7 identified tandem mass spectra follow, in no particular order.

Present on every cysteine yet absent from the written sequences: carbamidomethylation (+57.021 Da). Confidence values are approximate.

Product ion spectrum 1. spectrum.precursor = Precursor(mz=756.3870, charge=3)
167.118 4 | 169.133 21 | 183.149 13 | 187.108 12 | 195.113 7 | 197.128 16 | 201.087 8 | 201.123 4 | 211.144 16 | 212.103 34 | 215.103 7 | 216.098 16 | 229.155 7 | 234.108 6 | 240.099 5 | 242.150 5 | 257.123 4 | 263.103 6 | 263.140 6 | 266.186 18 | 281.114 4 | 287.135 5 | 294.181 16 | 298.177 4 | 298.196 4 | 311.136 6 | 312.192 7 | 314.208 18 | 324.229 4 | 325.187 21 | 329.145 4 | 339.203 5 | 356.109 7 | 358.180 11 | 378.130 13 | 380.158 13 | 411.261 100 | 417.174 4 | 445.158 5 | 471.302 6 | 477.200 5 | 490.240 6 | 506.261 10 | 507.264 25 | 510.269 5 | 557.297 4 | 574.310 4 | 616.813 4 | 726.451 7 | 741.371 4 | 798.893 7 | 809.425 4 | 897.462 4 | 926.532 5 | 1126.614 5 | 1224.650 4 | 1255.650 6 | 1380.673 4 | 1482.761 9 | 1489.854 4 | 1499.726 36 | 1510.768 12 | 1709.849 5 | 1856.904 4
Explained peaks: 294.181 (internal PPV); 311.136 (internal QEA-H2O); 314.208 (y3); 329.145 (internal QEA); 358.180 (internal PLM[Oxidation]); 411.261 (y4); 445.158 (internal AEED); 726.451 (b6); 798.893 (b14^2); 926.532 (b8); 1126.614 (b10); 1255.650 (b11); 1499.726 (b13); 1709.849 (b15); 1856.904 (b16)
Leading candidate: KDKILQEAEAEEDPLM[Oxidation]PPVV - 90%

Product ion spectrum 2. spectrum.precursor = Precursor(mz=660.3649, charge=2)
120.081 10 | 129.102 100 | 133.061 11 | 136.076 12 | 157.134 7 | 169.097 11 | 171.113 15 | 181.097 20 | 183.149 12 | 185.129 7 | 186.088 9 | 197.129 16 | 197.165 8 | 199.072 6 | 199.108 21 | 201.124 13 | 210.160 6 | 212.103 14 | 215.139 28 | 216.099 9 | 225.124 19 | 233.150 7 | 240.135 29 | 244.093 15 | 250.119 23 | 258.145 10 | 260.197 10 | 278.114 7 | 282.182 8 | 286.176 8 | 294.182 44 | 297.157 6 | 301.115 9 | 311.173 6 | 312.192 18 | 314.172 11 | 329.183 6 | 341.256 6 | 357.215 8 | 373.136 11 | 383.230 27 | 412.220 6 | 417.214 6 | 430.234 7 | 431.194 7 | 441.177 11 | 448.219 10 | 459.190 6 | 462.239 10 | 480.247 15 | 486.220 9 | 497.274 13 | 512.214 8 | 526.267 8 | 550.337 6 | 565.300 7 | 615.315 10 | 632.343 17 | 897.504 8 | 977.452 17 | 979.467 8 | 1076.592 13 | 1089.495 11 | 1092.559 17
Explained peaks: 120.081 (immonium F); 210.160 (b2-H2O); 294.182 (y2); 312.192 (b6-NH3^2); 341.256 (b3); 565.300 (y5); 897.504 (b9); 979.467 (y9); 1092.559 (y10)
Leading candidate: KVIAIDDAAEKF - 90%

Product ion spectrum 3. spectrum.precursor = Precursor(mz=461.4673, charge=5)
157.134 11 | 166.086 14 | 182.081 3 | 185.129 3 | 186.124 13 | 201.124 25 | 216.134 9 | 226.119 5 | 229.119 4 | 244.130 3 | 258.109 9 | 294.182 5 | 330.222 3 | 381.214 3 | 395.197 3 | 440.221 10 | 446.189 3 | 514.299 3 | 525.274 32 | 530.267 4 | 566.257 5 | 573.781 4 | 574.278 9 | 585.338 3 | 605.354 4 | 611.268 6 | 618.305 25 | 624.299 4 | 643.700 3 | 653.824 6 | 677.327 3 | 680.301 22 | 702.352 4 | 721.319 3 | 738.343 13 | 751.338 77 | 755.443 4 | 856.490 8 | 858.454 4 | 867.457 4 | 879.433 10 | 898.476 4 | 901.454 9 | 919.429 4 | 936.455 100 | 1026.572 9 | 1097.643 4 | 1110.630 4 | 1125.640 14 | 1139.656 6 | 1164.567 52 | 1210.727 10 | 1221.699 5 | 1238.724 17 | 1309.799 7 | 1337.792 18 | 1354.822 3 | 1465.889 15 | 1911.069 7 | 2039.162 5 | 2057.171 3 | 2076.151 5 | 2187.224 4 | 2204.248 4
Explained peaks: 166.086 (y1); 294.182 (y2); 611.268 (y5); 867.457 (y7); 1097.643 (a9); 1125.640 (b9); 1210.727 (a10); 1221.699 (b10-NH3); 1238.724 (b10); 1309.799 (a11); 1337.792 (b11); 2076.151 (y17); 2187.224 (y18-NH3); 2204.248 (y18)
Leading candidate: VKVVRREEEIVVKKSDDKF - 90%

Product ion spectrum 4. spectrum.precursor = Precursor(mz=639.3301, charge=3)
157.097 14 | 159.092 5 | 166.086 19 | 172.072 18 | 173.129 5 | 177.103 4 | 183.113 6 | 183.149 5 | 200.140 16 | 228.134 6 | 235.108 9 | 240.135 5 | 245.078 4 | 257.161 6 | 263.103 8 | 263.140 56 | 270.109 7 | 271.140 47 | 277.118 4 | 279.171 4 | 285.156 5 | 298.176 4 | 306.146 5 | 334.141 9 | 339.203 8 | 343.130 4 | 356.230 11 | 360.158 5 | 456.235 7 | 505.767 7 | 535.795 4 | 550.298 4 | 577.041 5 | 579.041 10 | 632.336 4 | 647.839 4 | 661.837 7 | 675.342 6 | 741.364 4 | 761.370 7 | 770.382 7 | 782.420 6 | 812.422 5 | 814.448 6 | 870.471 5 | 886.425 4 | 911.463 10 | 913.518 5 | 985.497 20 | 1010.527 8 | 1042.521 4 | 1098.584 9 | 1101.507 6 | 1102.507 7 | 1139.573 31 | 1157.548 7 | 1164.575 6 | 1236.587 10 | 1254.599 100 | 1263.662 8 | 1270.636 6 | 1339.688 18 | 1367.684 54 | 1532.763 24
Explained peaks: 157.097 (b2); 166.086 (y1); 271.140 (b3); 279.171 (y2); 632.336 (y10^2); 647.839 (b12^2); 1263.662 (y10); 1532.763 (y13)
Leading candidate: VGNLPGDVREKEVEDIF - 99%

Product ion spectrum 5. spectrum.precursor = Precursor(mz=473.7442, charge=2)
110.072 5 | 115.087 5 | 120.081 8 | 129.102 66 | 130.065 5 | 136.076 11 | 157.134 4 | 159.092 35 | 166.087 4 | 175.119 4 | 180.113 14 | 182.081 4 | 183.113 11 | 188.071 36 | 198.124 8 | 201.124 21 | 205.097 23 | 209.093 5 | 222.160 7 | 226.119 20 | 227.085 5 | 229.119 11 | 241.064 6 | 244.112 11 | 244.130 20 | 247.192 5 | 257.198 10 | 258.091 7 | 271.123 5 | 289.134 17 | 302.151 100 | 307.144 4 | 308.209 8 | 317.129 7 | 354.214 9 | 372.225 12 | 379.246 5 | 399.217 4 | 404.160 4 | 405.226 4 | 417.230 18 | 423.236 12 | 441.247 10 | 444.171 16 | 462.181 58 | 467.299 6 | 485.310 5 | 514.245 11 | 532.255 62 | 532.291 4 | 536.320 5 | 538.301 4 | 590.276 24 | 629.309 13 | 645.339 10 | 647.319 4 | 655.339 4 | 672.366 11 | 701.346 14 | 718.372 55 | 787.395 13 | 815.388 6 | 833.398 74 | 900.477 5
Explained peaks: 159.092 (immonium W); 201.124 (a2); 205.097 (y1); 229.119 (b2); 244.130 (internal DK); 257.198 (internal KK); 258.091 (internal CP); 289.134 (internal KC); 302.151 (y2); 372.225 (internal DKK); 417.230 (internal KKC); 444.171 (y3-H2O); 462.181 (y3); 467.299 (b4-H2O); 485.310 (b4); 532.255 (internal DKKC); 590.276 (y4); 645.339 (b5); 701.346 (y5-NH3); 718.372 (y5); 815.388 (y6-H2O); 833.398 (y6)
Leading candidate: IDKKCPW - 99%

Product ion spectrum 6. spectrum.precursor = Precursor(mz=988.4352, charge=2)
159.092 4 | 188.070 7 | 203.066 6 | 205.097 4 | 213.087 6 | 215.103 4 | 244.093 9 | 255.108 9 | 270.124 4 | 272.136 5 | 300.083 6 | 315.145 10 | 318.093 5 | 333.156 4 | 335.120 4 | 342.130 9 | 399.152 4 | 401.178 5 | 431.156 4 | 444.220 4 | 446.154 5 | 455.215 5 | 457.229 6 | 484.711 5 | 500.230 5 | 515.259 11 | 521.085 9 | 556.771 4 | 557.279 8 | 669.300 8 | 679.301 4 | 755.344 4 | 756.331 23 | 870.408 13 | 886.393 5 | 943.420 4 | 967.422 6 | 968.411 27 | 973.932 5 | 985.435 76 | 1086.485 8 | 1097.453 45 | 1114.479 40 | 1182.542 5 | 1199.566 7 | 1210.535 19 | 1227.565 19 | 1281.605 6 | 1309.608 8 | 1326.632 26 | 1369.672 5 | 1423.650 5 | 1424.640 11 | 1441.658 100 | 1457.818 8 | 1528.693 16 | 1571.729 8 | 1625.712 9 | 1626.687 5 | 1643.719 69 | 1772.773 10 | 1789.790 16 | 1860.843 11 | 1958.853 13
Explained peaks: 159.092 (immonium W); 203.066 (internal DS); 205.097 (y1); 213.087 (internal PD); 215.103 (internal VD); 244.093 (internal DQ); 255.108 (b2-NH3); 272.136 (b2); 300.083 (internal DSD-H2O); 315.145 (y2-H2O); 318.093 (internal DSD); 333.156 (y2); 342.130 (internal PDE); 401.178 (b3); 431.156 (y3-NH3); 446.154 (internal DSDQ); 455.215 (internal PDEI); 457.229 (internal DEIV); 484.711 (b8-NH3^2); 557.279 (b4); 669.300 (b5-NH3); 755.344 (b6-H2O); 756.331 (b6-NH3); 870.408 (b7); 886.393 (b15^2); 967.422 (b8-H2O); 968.411 (b8-NH3); 985.435 (b8); 1086.485 (a9); 1097.453 (b9-NH3); 1114.479 (b9); 1199.566 (a10); 1210.535 (b10-NH3); 1227.565 (b10); 1309.608 (b11-NH3); 1326.632 (b11); 1423.650 (b12-H2O); 1424.640 (b12-NH3); 1441.658 (b12); 1528.693 (b13); 1625.712 (b14-H2O); 1626.687 (b14-NH3); 1643.719 (b14); 1860.843 (y15)
Leading candidate: DRERESPDEIVDSDQW - 99%

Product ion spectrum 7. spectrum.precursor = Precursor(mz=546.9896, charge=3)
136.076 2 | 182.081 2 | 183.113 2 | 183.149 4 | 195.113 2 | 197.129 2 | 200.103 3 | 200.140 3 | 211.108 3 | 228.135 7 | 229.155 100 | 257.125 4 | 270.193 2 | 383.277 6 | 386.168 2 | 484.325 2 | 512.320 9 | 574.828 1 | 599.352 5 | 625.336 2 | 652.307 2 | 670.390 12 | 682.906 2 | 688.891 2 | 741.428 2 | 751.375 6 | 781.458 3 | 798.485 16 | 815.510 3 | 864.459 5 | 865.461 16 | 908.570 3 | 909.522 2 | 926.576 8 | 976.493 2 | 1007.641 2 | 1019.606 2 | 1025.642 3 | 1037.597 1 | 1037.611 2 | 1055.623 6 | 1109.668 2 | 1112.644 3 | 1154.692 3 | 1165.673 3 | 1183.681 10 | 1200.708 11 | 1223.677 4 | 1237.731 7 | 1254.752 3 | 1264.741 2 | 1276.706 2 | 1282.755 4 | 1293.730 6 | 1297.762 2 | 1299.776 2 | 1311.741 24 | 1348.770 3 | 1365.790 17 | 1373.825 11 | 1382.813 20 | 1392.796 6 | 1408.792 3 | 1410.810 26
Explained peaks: 197.129 (internal VP); 200.103 (internal AQ); 200.140 (internal AK); 228.135 (internal QV); 229.155 (y2); 257.125 (internal GAQ); 270.193 (b2); 383.277 (b3); 386.168 (internal EGAQ); 484.325 (a4); 512.320 (b4); 599.352 (b5); 670.390 (b6); 781.458 (b7-NH3); 798.485 (b7); 908.570 (b8-H2O); 926.576 (b8); 1037.611 (b9-H2O); 1055.623 (b9); 1112.644 (b10); 1165.673 (b11-H2O); 1183.681 (b11); 1293.730 (b12-H2O); 1311.741 (b12); 1382.813 (a13); 1392.796 (b13-H2O); 1410.810 (b13)
Leading candidate: RLIESAKKEGAQVPL - 99%

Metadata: The material is from Caenorhabditis elegans. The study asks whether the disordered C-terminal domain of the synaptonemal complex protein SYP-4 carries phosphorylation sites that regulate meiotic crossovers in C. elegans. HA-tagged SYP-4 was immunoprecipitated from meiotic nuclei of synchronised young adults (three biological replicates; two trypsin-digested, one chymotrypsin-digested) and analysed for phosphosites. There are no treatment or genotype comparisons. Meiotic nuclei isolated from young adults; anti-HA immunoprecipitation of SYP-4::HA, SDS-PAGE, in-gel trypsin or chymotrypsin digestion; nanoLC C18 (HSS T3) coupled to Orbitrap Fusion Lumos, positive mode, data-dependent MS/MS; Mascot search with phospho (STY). The digest was prepared with chymotrypsin.